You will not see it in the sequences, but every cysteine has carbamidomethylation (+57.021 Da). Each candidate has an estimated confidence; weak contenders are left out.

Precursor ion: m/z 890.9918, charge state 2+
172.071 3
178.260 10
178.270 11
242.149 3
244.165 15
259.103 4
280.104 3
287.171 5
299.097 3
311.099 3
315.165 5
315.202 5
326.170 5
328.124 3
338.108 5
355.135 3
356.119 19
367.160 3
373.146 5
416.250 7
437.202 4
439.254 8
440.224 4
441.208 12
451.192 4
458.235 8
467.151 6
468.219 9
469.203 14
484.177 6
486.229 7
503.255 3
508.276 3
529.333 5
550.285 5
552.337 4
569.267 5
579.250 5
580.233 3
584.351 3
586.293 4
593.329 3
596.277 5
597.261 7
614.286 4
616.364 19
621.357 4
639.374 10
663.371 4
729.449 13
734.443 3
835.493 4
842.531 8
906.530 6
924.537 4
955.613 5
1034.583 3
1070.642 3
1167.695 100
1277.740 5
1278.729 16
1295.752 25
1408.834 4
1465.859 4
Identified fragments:
244.17	y2 +PK
315.20	y3 +A
416.25	y4 +T
529.33	y5 +L
616.36	y6 +S
729.45	y7 +I
842.53	y8 +L
955.61	y9 +L
1070.64	y10 +D
1167.70	y11 +P
584.35	y11^2+
1295.75	y12 +Q
1408.83	y13 +I
1465.86	y14 +G
172.07	b2 +GN
259.10	b3 +S
373.15	b5 +GG
486.23	b6 +I
614.29	b7 +Q
1277.74	y12-H2O
1278.73	y12-NH3
639.37	y12-H2O^2+
299.10	b4-NH3
355.14	b5-H2O
356.12	b5-NH3
468.22	b6-H2O
469.20	b6-NH3
596.28	b7-H2O
597.26	b7-NH3
458.24	a6
586.29	a7
242.15	internal IQ
315.17	internal SGGI
326.17	internal PDL
439.25	internal PDLL
552.34	internal PDLLI
Peptide call: GNSGGIQPDLLISLTAPK
Certainty: 99%
Molecular formula: C78H133N21O26
Error: -2.3 ppm
Backbone bonds with an ion: 15 of 17
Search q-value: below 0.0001
From protein: NAD(P)H-hydrate epimerase (APOA1BP, A0A096MYU1)
Position in protein: 247-264

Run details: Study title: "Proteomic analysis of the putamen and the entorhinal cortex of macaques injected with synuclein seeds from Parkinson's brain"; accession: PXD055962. Sample conditions: organism: Papio (baboon). Digestion enzyme: trypsin. Measured on Orbitrap Fusion Lumos (HCD).